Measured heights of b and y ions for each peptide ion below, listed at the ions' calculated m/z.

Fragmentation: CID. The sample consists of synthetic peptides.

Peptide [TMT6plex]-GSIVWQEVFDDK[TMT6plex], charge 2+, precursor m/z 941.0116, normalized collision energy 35
287.192	0.03 "b1"
374.224	0.27 "b2"
376.276	1.00 "y1"
487.308	0.50 "b3"
491.303	0.89 "y2"
586.376	0.74 "b4"
606.330	0.24 "y3"
753.398	0.47 "y4"
754.403	0.17 "y10^2"
772.456	0.37 "b5"
852.466	0.35 "y5"
900.514	0.37 "b6"
981.509	0.31 "y6"
1029.557	0.50 "b7"
1109.568	0.26 "y7"
1128.625	0.42 "b8"
1275.693	0.18 "b9"
1295.647	0.75 "y8"
1390.720	0.85 "b10"
1394.715	0.31 "y9"
1505.747	0.87 "b11"
1507.799	0.23 "y10"
1594.831	0.04 "y11"

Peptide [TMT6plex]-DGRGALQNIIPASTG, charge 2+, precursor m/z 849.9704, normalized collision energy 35
264.119	0.01 "y3"
345.197	0.10 "b1"
432.209	0.30 "y5"
464.264	0.02 "b7^2"
521.286	0.32 "b8^2"
545.293	0.06 "y6"
558.320	0.02 "b3"
577.828	0.63 "b9^2"
634.370	0.94 "b10^2"
682.896	0.10 "b11^2"
686.378	0.02 "b5"
718.415	0.20 "b12^2"
761.931	0.21 "b13^2"
772.420	0.01 "y8"
799.462	0.04 "b6"
812.454	0.32 "b14^2"
927.521	0.05 "b7"
1041.564	0.06 "b8"
1154.648	0.18 "b9"
1267.732	1.00 "b10"
1354.744	0.14 "y14"
1435.822	0.01 "b12"

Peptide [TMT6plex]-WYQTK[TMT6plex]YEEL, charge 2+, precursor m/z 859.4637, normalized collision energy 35
416.250	0.14 "b1"
579.313	0.09 "b2"
583.342	0.28 "b5^2"
651.843	0.05 "y8^2"
664.874	0.25 "b6^2"
707.371	0.11 "b3"
729.395	0.85 "b7^2"
793.916	1.00 "b8^2"
808.419	0.06 "b4"
910.508	0.08 "y5"
1011.556	0.12 "y6"
1139.615	0.11 "y7"
1165.677	0.02 "b5"
1302.678	0.26 "y8"

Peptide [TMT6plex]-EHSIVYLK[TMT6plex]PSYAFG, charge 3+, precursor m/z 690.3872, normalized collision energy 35
348.698	0.01 "b4^2"
398.232	0.03 "b5^2"
479.763	0.06 "b6^2"
536.305	0.04 "b7^2"
583.304	0.01 "b3"
637.853	0.02 "y9^2"
641.293	0.25 "y6"
714.934	1.00 "b8^2"
795.456	0.02 "b5"
888.508	0.03 "b11^2"
924.027	0.11 "b12^2"
958.520	0.01 "b6"
998.551	0.04 "y7"

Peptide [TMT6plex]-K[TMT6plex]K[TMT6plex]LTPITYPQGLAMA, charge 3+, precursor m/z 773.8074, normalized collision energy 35
472.847	0.08 "b2^2"
529.389	0.04 "b3^2"
579.913	0.12 "b4^2"
587.428	0.08 "b1"
684.981	0.25 "b6^2"
687.349	0.21 "y7"
735.505	0.21 "b7^2"
817.036	0.75 "b8^2"
929.592	0.29 "b10^2"
958.103	0.54 "b11^2"
1014.645	0.50 "b12^2"
1050.163	1.00 "b13^2"
1262.645	0.21 "y12"

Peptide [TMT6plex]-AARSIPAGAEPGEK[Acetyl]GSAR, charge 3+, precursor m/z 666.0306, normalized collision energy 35
264.676	0.03 "b3^2"
301.207	0.02 "b1"
308.192	0.04 "b4^2"
333.188	0.01 "y3"
364.734	0.02 "b5^2"
372.244	0.02 "b2"
373.693	0.02 "y7^2"
390.210	0.07 "y4"
413.261	0.04 "b6^2"
422.220	0.30 "y8^2"
448.779	0.02 "b7^2"
477.290	0.07 "b8^2"
486.741	0.01 "y9^2"
512.809	0.19 "b9^2"
560.315	0.21 "y5"
577.330	1.00 "b10^2"
586.289	0.01 "y12^2"
615.378	0.02 "b4"
625.856	0.05 "b11^2"
634.815	0.06 "y13^2"
654.367	0.07 "b12^2"
689.358	0.04 "y6"
718.888	0.31 "b13^2"
728.462	0.07 "b5"
746.379	0.12 "y7"
803.941	0.11 "b14^2"
825.514	0.03 "b6"
832.452	0.05 "b15^2"
843.432	0.87 "y8"
848.442	0.03 "y17^2"
875.968	0.07 "b16^2"
896.552	0.01 "b7"
911.486	0.09 "b17^2"
953.573	0.03 "b8"
972.474	0.06 "y9"
1024.610	0.04 "b9"
1043.512	0.03 "y10"
1100.533	0.06 "y11"
1153.653	0.14 "b10"
1171.570	0.03 "y12"
1268.623	0.04 "y13"

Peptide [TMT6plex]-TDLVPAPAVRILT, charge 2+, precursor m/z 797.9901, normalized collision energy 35
331.218	0.03 "b1"
446.245	0.43 "b2"
502.335	0.02 "y4"
559.329	0.36 "b3"
575.371	0.03 "y11^2"
601.403	0.02 "y5"
625.377	0.19 "b10^2"
658.397	0.59 "b4"
672.440	0.01 "y6"
681.919	0.10 "b11^2"
738.461	0.28 "b12^2"
755.450	0.02 "b5"
769.493	0.16 "y7"
826.487	0.11 "b6"
840.530	0.02 "y8"
937.583	1.00 "y9"
994.577	0.03 "b8"
1036.651	0.17 "y10"
1093.646	0.02 "b9"
1149.735	0.36 "y11"
1264.762	0.06 "y12"

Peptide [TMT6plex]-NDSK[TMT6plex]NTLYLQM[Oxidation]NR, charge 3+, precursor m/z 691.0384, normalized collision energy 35
459.240	0.60 "b2"
559.814	0.20 "b6^2"
616.356	0.40 "b7^2"
697.888	0.20 "b8^2"
754.430	0.40 "b9^2"
806.938	1.00 "y11^2"
818.459	0.40 "b10^2"
948.998	0.20 "b12^2"

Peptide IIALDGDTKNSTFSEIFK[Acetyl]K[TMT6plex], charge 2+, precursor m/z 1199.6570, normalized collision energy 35
376.276	0.30 "y1"
521.282	0.01 "b10^2"
526.324	0.04 "b5"
546.381	0.31 "y2"
564.798	0.02 "b11^2"
583.345	0.01 "b6"
679.382	0.01 "y9^2"
688.856	0.02 "b13^2"
693.450	0.64 "y3"
698.372	0.02 "b7"
732.372	0.06 "b14^2"
796.894	0.04 "b15^2"
799.420	0.04 "b8"
800.451	0.02 "y11^2"
806.534	0.40 "y4"
853.436	0.02 "b16^2"
908.488	0.02 "y13^2"
926.970	0.09 "b17^2"
927.515	1.00 "b9"
935.576	0.23 "y5"
936.999	0.10 "y14^2"
994.512	0.05 "y15^2"
1012.023	0.11 "b18^2"
1022.608	0.57 "y6"
1041.557	0.25 "b10"
1051.054	0.04 "y16^2"
1086.573	0.07 "y17^2"
1128.589	0.23 "b11"
1143.115	0.04 "y18^2"
1169.677	0.38 "y7"
1229.637	0.09 "b12"
1270.724	0.29 "y8"
1357.756	0.30 "y9"
1376.706	0.16 "b13"
1463.738	0.07 "b14"
1471.799	0.91 "y10"
1592.780	0.22 "b15"
1599.894	0.02 "y11"
1700.942	0.01 "y12"
1705.864	0.25 "b16"
1852.933	0.12 "b17"
1872.990	0.17 "y14"

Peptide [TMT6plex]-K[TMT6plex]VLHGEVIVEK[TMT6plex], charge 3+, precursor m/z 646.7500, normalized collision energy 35
294.218	0.03 "b1^2"
343.752	0.08 "b2^2"
359.239	0.03 "y4^2"
376.276	0.28 "y1"
400.294	0.15 "b3^2"
468.823	0.26 "b4^2"
473.295	0.12 "y6^2"
497.334	0.17 "b5^2"
501.805	0.01 "y7^2"
505.318	0.28 "y2"
561.855	0.95 "b6^2"
570.335	0.09 "y8^2"
587.428	0.08 "b1"
604.387	0.50 "y3"
611.390	1.00 "b7^2"
667.932	0.51 "b8^2"
676.411	0.01 "y10^2"
686.497	0.06 "b2"
717.471	0.70 "y4"
781.987	0.23 "b10^2"
799.581	0.10 "b3"
816.539	0.17 "y5"
936.639	0.04 "b4"
945.582	0.06 "y6"
1002.603	0.16 "y7"
1139.662	0.05 "y8"

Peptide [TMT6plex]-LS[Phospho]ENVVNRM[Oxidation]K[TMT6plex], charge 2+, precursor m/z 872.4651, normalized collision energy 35
343.254	0.14 "b1"
376.276	0.09 "y1"
510.253	0.10 "b2"
523.311	0.06 "y2"
553.321	0.07 "y7^2"
617.842	0.06 "y8^2"
639.295	0.24 "b3"
679.412	0.11 "y3"
684.831	0.18 "b9^2"
701.342	0.11 "y9^2"
753.338	0.08 "b4"
793.455	1.00 "y4"
852.407	0.14 "b5"
892.524	0.15 "y5"
951.475	0.16 "b6"
991.592	0.14 "y6"
1065.518	0.09 "b7"
1105.635	0.41 "y7"
1221.619	0.12 "b8"
1234.677	0.33 "y8"
1368.654	0.08 "b9"
1401.676	0.05 "y9"

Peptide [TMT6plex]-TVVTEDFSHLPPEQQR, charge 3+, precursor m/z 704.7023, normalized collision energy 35
331.218	0.01 "b1"
377.696	0.05 "y6^2"
431.236	0.02 "y3"
502.767	0.01 "y8^2"
529.355	0.02 "b3"
546.283	0.02 "y9^2"
560.279	0.01 "y4"
619.817	0.05 "y10^2"
623.319	0.65 "b9^2"
630.402	0.01 "b4"
657.331	0.06 "y5"
677.331	0.06 "y11^2"
679.861	0.43 "b10^2"
728.388	0.02 "b11^2"
754.384	1.00 "y6"
759.445	0.03 "b5"
841.435	0.03 "b13^2"
867.468	0.10 "y7"
874.472	0.10 "b6"
891.444	0.02 "y15^2"
905.465	0.04 "b14^2"
969.494	0.04 "b15^2"
1004.527	0.02 "y8"
1021.540	0.04 "b7"
1091.559	0.03 "y9"
1108.572	0.12 "b8"
1245.631	0.01 "b9"
1358.715	0.02 "b10"

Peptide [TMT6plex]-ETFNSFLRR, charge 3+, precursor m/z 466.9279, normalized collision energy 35
166.114	0.01 "y2^2"
175.119	0.35 "y1"
222.656	0.01 "y3^2"
296.190	0.06 "y4^2"
331.220	0.16 "y2"
339.706	0.43 "y5^2"
359.213	0.10 "b1"
396.727	0.09 "y6^2"
444.304	0.12 "y3"
460.260	1.00 "b2"
520.785	0.18 "y8^2"
591.373	0.09 "y4"
607.329	0.26 "b3"
612.832	0.85 "b8^2"
678.405	0.04 "y5"
721.372	0.16 "b4"
808.404	0.10 "b5"
955.472	0.04 "b6"
1068.556	0.03 "b7"

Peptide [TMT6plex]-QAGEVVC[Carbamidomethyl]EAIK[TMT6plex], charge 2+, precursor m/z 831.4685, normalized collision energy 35
376.276	0.83 "y1"
560.397	0.33 "y3"
615.330	0.33 "b4"
714.398	0.33 "b5"
813.467	1.00 "b6"
849.470	0.33 "y5"
948.539	0.17 "y6"
1047.607	0.17 "y7"
1173.577	0.17 "b9"
1233.671	0.17 "y9"
1286.661	0.50 "b10"
1304.708	0.33 "y10"